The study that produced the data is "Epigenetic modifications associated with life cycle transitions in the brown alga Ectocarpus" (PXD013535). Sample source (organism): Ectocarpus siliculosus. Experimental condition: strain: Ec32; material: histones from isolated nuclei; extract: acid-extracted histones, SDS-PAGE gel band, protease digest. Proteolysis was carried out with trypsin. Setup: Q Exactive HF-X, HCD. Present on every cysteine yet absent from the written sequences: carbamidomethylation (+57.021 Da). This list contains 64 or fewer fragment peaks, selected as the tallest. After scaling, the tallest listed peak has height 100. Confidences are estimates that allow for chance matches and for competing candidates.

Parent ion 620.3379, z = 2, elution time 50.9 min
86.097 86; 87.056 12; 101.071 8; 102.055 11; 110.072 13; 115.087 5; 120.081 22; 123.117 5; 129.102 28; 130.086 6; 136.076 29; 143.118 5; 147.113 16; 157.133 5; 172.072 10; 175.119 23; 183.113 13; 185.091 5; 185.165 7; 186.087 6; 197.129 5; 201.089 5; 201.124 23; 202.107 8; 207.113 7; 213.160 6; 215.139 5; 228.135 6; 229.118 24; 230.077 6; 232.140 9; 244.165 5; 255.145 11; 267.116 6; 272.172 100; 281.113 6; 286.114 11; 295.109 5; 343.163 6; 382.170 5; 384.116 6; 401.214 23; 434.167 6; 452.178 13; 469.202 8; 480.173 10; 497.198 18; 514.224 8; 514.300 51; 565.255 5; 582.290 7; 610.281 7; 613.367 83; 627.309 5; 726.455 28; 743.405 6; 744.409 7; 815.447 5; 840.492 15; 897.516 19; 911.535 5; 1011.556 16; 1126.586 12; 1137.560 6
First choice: LDNGNIVLEPR (confidence 99%)
Precursor error: -0.5 ppm
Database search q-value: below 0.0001
Protein match: Uncharacterized protein (Esi_0019_0152, D8LHB2)
Location: 358-368
Protein's organism: Ectocarpus siliculosus
Peak annotations:
86.097  immonium L/I
87.056  immonium N
102.055  immonium E
172.072  int(NG)
175.119  y1
185.165  int(IV-CO)
201.124  a2
213.160  int(IV)
228.135  int(NI)
229.118  b2
230.077  int(DN)
255.145  y2-NH3
272.172  y2
286.114  int(NGN)
343.163  b3
382.170  b4-H2O
401.214  y3
497.198  b5-NH3
514.224  b5
514.300  y4
610.281  b6-NH3
613.367  y5
627.309  b6
726.455  y6
840.492  y7
897.516  y8
1011.556  y9
1126.586  y10